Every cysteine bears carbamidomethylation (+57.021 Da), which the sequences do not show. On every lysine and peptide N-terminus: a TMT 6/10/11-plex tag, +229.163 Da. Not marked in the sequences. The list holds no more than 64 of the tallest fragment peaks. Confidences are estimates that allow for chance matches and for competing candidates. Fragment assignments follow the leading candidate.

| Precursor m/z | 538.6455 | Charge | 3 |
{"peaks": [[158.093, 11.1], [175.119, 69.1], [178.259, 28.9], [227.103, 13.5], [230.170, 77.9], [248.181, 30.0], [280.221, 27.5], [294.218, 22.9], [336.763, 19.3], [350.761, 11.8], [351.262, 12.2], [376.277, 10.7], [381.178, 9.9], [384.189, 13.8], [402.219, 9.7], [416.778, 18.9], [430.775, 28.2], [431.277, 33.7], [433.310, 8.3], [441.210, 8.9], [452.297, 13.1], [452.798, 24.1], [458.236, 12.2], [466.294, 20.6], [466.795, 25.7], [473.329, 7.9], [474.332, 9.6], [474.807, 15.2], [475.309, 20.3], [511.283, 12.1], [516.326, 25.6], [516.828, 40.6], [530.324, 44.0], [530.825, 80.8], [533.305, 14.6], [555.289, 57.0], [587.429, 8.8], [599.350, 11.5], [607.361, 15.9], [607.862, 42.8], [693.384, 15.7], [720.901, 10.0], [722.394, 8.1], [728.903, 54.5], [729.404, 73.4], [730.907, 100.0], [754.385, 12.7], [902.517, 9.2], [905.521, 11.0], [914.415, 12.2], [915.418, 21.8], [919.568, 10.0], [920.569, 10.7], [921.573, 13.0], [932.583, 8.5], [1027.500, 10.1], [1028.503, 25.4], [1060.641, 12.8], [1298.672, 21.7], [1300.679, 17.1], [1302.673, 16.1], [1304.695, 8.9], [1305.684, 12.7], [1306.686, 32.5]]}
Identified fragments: 158.09 -> y1-NH3 | 175.12 -> y1 | 230.17 -> intact tag | 294.22 -> b1²⁺ | 350.76 -> b2²⁺ | 381.18 -> int PGPE | 384.19 -> y3-NH3 | 430.78 -> b3²⁺ | 441.21 -> y4-NH3 | 458.24 -> y4 | 466.29 -> b4²⁺ | 530.32 -> b5²⁺ | 555.29 -> y5 | 587.43 -> b1 | 607.36 -> b7²⁺ | 754.39 -> y7 | 914.42 -> y8 | 1027.50 -> y9
Peptide: KICAQPGPER [0.99]
Mods: only the fixed ones; Molecular formula: C64[13C]8H122N18[15N]2O19S; Error: +1.3 ppm; Matched intensity: 30%; Bond coverage: 8 of 9; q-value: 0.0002; Residues the ladder does not order: P8-E9

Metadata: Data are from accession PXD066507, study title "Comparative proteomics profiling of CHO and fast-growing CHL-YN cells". Sampled organism(s): Cricetulus griseus. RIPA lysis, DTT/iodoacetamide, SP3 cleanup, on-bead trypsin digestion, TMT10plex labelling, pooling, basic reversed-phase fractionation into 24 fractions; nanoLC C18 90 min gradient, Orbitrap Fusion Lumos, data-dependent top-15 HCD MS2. Recorded for this sample: tmt channels: CHO-K1-IgG cells, CHL-YN-IgG cells, lung tissue (triplicates); fraction: 12. The digesting enzyme was trypsin. Note that the data were acquired on Orbitrap Fusion Lumos with HCD fragmentation.